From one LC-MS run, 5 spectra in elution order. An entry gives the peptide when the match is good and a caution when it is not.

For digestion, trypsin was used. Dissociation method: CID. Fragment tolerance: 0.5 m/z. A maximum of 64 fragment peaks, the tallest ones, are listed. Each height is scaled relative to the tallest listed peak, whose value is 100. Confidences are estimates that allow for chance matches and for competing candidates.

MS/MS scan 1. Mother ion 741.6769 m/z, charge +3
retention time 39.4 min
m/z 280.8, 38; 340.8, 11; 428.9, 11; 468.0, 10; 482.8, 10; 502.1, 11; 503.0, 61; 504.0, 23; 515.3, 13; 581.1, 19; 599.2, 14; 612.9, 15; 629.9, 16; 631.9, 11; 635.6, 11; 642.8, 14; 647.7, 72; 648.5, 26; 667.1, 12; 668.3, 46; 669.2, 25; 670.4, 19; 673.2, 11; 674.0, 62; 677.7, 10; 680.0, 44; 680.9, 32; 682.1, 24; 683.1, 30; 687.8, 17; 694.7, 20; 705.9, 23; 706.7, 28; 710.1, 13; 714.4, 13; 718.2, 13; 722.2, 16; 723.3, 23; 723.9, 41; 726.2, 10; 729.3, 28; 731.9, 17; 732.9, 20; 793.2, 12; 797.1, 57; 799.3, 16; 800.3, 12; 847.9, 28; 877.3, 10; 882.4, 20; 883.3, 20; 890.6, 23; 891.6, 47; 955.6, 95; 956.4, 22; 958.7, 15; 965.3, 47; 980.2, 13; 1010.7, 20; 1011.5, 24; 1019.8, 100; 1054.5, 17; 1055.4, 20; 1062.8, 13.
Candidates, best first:
1. LAQESTMDTENDKQQ(deam)LNEK (prob. 30%)
2. LAQESTMDTENDKQQLN(deam)EK (prob. 30%)
3. LAQESTMDTENDKQ(deam)QLNEK (prob. 20%)
4. LAQESTMDTEN(deam)DKQQLNEK (prob. 15%)
Explained peaks, assuming the first:
m/z 280.8, 38 n/a; 340.8, 11 n/a; 428.9, 11 n/a; 468.0, 10 n/a; 482.8, 10 n/a; 502.1, 11 n/a; 503.0, 61 y4; 504.0, 23 y4 M+1; 515.3, 13 n/a; 581.1, 19 n/a; 599.2, 14 n/a; 612.9, 15 n/a; 629.9, 16 n/a; 631.9, 11 n/a; 635.6, 11 n/a; 642.8, 14 n/a; 647.7, 72 n/a; 648.5, 26 n/a; 667.1, 12 n/a; 668.3, 46 b12²⁺; 669.2, 25 n/a; 670.4, 19 n/a; 673.2, 11 n/a; 674.0, 62 y11²⁺; 677.7, 10 n/a; 680.0, 44 n/a; 680.9, 32 n/a; 682.1, 24 n/a; 683.1, 30 n/a; 687.8, 17 n/a; 694.7, 20 n/a; 705.9, 23 n/a; 706.7, 28 n/a; 710.1, 13 n/a; 714.4, 13 n/a; 718.2, 13 n/a; 722.2, 16 n/a; 723.3, 23 n/a; 723.9, 41 n/a; 726.2, 10 n/a; 729.3, 28 n/a; 731.9, 17 y12²⁺; 732.9, 20 n/a; 793.2, 12 n/a; 797.1, 57 n/a; 799.3, 16 n/a; 800.3, 12 n/a; 847.9, 28 y14²⁺; 877.3, 10 n/a; 882.4, 20 n/a; 883.3, 20 n/a; 890.6, 23 n/a; 891.6, 47 y15²⁺; 955.6, 95 n/a; 956.4, 22 n/a; 958.7, 15 n/a; 965.3, 47 n/a; 980.2, 13 n/a; 1010.7, 20 n/a; 1011.5, 24 n/a; 1019.8, 100 y17²⁺; 1054.5, 17 n/a; 1055.4, 20 y18²⁺; 1062.8, 13 n/a.

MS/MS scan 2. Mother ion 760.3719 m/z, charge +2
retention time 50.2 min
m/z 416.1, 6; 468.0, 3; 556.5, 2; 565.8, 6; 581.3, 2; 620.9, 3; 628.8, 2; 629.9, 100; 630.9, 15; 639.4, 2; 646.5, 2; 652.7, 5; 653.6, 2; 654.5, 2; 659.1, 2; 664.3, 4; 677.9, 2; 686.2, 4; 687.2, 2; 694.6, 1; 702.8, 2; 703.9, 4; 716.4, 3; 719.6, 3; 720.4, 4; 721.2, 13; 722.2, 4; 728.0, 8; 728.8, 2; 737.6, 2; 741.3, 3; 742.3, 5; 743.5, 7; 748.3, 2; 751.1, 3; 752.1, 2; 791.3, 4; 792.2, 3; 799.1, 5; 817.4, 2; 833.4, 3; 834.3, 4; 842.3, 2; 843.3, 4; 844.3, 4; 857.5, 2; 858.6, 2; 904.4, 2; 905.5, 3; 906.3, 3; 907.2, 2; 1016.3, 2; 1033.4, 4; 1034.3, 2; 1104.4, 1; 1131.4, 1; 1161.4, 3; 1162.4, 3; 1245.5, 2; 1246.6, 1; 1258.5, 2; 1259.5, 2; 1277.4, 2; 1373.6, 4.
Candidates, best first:
1. IEDEQALGM(ox)QLQ(deam)K (prob. 50%)
2. IEDEQALGM(ox)Q(deam)LQK (prob. 45%)
Explained peaks, assuming the first:
m/z 416.1, 6 n/a; 468.0, 3 n/a; 556.5, 2 n/a; 565.8, 6 n/a; 581.3, 2 n/a; 620.9, 3 n/a; 628.8, 2 n/a; 629.9, 100 y11-H2O²⁺; 630.9, 15 n/a; 639.4, 2 n/a; 646.5, 2 n/a; 652.7, 5 n/a; 653.6, 2 n/a; 654.5, 2 n/a; 659.1, 2 n/a; 664.3, 4 y5; 677.9, 2 n/a; 686.2, 4 b6; 687.2, 2 b6 M+1; 694.6, 1 n/a; 702.8, 2 n/a; 703.9, 4 n/a; 716.4, 3 n/a; 719.6, 3 n/a; 720.4, 4 n/a; 721.2, 13 y6; 722.2, 4 y6 M+1; 728.0, 8 n/a; 728.8, 2 n/a; 737.6, 2 n/a; 741.3, 3 n/a; 742.3, 5 n/a; 743.5, 7 n/a; 748.3, 2 n/a; 751.1, 3 n/a; 752.1, 2 n/a; 791.3, 4 n/a; 792.2, 3 n/a; 799.1, 5 b7; 817.4, 2 n/a; 833.4, 3 n/a; 834.3, 4 y7; 842.3, 2 n/a; 843.3, 4 n/a; 844.3, 4 n/a; 857.5, 2 n/a; 858.6, 2 n/a; 904.4, 2 n/a; 905.5, 3 y8; 906.3, 3 n/a; 907.2, 2 n/a; 1016.3, 2 n/a; 1033.4, 4 y9; 1034.3, 2 y9 M+1; 1104.4, 1 n/a; 1131.4, 1 n/a; 1161.4, 3 n/a; 1162.4, 3 y10; 1245.5, 2 n/a; 1246.6, 1 n/a; 1258.5, 2 n/a; 1259.5, 2 n/a; 1277.4, 2 n/a; 1373.6, 4 b12.

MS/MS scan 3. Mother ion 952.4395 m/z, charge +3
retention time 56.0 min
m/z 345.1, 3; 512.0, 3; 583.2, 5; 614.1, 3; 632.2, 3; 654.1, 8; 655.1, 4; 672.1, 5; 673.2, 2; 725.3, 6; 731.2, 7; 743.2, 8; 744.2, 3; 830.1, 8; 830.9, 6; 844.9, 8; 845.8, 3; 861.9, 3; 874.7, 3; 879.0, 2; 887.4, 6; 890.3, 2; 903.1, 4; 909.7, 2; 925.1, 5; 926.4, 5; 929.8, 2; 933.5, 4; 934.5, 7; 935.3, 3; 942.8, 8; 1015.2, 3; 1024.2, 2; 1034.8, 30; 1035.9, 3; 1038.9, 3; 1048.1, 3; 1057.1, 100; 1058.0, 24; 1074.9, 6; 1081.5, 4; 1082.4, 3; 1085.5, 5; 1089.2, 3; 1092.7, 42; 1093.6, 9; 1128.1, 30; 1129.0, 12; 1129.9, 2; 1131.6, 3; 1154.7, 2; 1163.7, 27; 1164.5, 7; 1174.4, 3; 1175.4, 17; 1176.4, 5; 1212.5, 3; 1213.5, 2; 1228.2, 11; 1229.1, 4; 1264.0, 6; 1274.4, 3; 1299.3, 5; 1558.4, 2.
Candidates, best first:
1. EEAAEAAAPASQN(deam)GDDLENLEDPEKLK (prob. 60%)
2. EEAAEAAAPASQ(deam)NGDDLENLEDPEKLK (prob. 10%)
3. other (prob. 30%)
Explained peaks, assuming the first:
m/z 345.1, 3 n/a; 512.0, 3 n/a; 583.2, 5 b6-H2O; 614.1, 3 n/a; 632.2, 3 n/a; 654.1, 8 b7-H2O; 655.1, 4 b7-H2O M+1; 672.1, 5 n/a; 673.2, 2 n/a; 725.3, 6 b8-H2O; 731.2, 7 n/a; 743.2, 8 b8; 744.2, 3 b8 M+1; 830.1, 8 n/a; 830.9, 6 n/a; 844.9, 8 n/a; 845.8, 3 n/a; 861.9, 3 n/a; 874.7, 3 n/a; 879.0, 2 n/a; 887.4, 6 n/a; 890.3, 2 n/a; 903.1, 4 n/a; 909.7, 2 n/a; 925.1, 5 n/a; 926.4, 5 n/a; 929.8, 2 n/a; 933.5, 4 n/a; 934.5, 7 n/a; 935.3, 3 n/a; 942.8, 8 b19²⁺; 1015.2, 3 n/a; 1024.2, 2 n/a; 1034.8, 30 n/a; 1035.9, 3 n/a; 1038.9, 3 n/a; 1048.1, 3 n/a; 1057.1, 100 y19²⁺; 1058.0, 24 n/a; 1074.9, 6 n/a; 1081.5, 4 n/a; 1082.4, 3 n/a; 1085.5, 5 y9; 1089.2, 3 n/a; 1092.7, 42 y20²⁺; 1093.6, 9 n/a; 1128.1, 30 y21²⁺; 1129.0, 12 n/a; 1129.9, 2 n/a; 1131.6, 3 n/a; 1154.7, 2 n/a; 1163.7, 27 y22²⁺; 1164.5, 7 n/a; 1174.4, 3 n/a; 1175.4, 17 n/a; 1176.4, 5 n/a; 1212.5, 3 n/a; 1213.5, 2 n/a; 1228.2, 11 y23²⁺; 1229.1, 4 n/a; 1264.0, 6 n/a; 1274.4, 3 n/a; 1299.3, 5 y25²⁺; 1558.4, 2 n/a.

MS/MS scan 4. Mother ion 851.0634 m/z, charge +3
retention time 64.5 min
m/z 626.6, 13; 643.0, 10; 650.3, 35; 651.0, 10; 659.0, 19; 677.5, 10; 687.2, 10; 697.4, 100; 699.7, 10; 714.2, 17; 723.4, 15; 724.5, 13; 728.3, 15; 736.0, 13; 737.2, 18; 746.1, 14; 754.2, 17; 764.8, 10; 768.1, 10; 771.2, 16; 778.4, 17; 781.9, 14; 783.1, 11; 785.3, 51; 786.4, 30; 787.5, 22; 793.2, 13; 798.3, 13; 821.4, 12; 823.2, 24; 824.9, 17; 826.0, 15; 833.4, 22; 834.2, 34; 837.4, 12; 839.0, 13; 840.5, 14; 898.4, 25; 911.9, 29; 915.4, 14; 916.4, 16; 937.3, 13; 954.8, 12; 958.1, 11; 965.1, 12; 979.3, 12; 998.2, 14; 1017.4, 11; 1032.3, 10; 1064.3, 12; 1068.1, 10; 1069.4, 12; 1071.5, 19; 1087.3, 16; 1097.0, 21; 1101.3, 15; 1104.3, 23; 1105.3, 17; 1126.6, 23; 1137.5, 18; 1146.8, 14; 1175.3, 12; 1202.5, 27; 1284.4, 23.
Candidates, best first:
1. SIVN(deam)NGHSFNVEFDDSQDNAVLK as its M+1 isotope (prob. 65%)
2. SIVNN(deam)GHSFN(deam)VEFDDSQDNAVLK (prob. 10%)
3. SIVNN(deam)GHSFNVEFDDSQ(deam)DNAVLK (prob. 5%)
4. SIVNN(deam)GHSFNVEFDDSQDN(deam)AVLK (prob. 5%)
5. other (prob. 15%)
Explained peaks, assuming the first:
m/z 626.6, 13 n/a; 643.0, 10 n/a; 650.3, 35 b12²⁺; 651.0, 10 n/a; 659.0, 19 n/a; 677.5, 10 n/a; 687.2, 10 n/a; 697.4, 100 n/a; 699.7, 10 n/a; 714.2, 17 n/a; 723.4, 15 n/a; 724.5, 13 n/a; 728.3, 15 n/a; 736.0, 13 n/a; 737.2, 18 n/a; 746.1, 14 n/a; 754.2, 17 n/a; 764.8, 10 n/a; 768.1, 10 n/a; 771.2, 16 n/a; 778.4, 17 n/a; 781.9, 14 n/a; 783.1, 11 n/a; 785.3, 51 n/a; 786.4, 30 n/a; 787.5, 22 n/a; 793.2, 13 n/a; 798.3, 13 n/a; 821.4, 12 n/a; 823.2, 24 n/a; 824.9, 17 n/a; 826.0, 15 n/a; 833.4, 22 n/a; 834.2, 34 n/a; 837.4, 12 n/a; 839.0, 13 b15²⁺; 840.5, 14 n/a; 898.4, 25 n/a; 911.9, 29 n/a; 915.4, 14 n/a; 916.4, 16 n/a; 937.3, 13 n/a; 954.8, 12 n/a; 958.1, 11 n/a; 965.1, 12 n/a; 979.3, 12 n/a; 998.2, 14 n/a; 1017.4, 11 n/a; 1032.3, 10 n/a; 1064.3, 12 n/a; 1068.1, 10 n/a; 1069.4, 12 n/a; 1071.5, 19 b10; 1087.3, 16 n/a; 1097.0, 21 n/a; 1101.3, 15 n/a; 1104.3, 23 y10; 1105.3, 17 y10 M+1; 1126.6, 23 n/a; 1137.5, 18 n/a; 1146.8, 14 n/a; 1175.3, 12 n/a; 1202.5, 27 b22²⁺; 1284.4, 23 n/a.

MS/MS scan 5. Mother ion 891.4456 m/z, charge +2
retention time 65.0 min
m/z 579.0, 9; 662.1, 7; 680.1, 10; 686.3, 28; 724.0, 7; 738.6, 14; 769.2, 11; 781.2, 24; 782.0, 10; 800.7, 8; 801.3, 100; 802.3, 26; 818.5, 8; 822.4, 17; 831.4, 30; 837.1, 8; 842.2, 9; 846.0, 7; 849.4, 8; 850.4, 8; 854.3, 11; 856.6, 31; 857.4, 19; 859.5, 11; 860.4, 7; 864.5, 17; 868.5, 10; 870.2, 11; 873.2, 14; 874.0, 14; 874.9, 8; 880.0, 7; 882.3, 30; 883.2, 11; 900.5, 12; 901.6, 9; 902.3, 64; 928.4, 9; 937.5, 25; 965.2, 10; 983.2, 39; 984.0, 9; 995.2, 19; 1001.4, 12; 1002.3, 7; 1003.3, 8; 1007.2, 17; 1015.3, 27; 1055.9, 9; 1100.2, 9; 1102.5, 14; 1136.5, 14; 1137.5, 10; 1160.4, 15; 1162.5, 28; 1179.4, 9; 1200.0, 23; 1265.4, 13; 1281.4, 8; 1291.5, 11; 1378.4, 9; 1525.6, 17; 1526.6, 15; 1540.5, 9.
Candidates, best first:
1. KQFLEELLTTQ(deam)C(cam)DR (prob. 90%)
Explained peaks:
m/z 579.0, 9 y4; 662.1, 7 y5-H2O; 680.1, 10 y5; 686.3, 28 n/a; 724.0, 7 n/a; 738.6, 14 n/a; 769.2, 11 n/a; 781.2, 24 y6; 782.0, 10 n/a; 800.7, 8 n/a; 801.3, 100 n/a; 802.3, 26 n/a; 818.5, 8 y13-H2O²⁺; 822.4, 17 n/a; 831.4, 30 n/a; 837.1, 8 n/a; 842.2, 9 n/a; 846.0, 7 n/a; 849.4, 8 n/a; 850.4, 8 n/a; 854.3, 11 n/a; 856.6, 31 n/a; 857.4, 19 n/a; 859.5, 11 n/a; 860.4, 7 n/a; 864.5, 17 n/a; 868.5, 10 n/a; 870.2, 11 b7-H2O; 873.2, 14 n/a; 874.0, 14 n/a; 874.9, 8 n/a; 880.0, 7 n/a; 882.3, 30 prec-H2O²⁺; 883.2, 11 n/a; 900.5, 12 n/a; 901.6, 9 n/a; 902.3, 64 n/a; 928.4, 9 n/a; 937.5, 25 n/a; 965.2, 10 n/a; 983.2, 39 n/a; 984.0, 9 n/a; 995.2, 19 n/a; 1001.4, 12 b8; 1002.3, 7 b8 M+1; 1003.3, 8 n/a; 1007.2, 17 y8; 1015.3, 27 n/a; 1055.9, 9 n/a; 1100.2, 9 n/a; 1102.5, 14 b9; 1136.5, 14 y9; 1137.5, 10 y9 M+1; 1160.4, 15 n/a; 1162.5, 28 n/a; 1179.4, 9 n/a; 1200.0, 23 n/a; 1265.4, 13 y10; 1281.4, 8 n/a; 1291.5, 11 n/a; 1378.4, 9 y11; 1525.6, 17 y12; 1526.6, 15 y12 M+1; 1540.5, 9 n/a.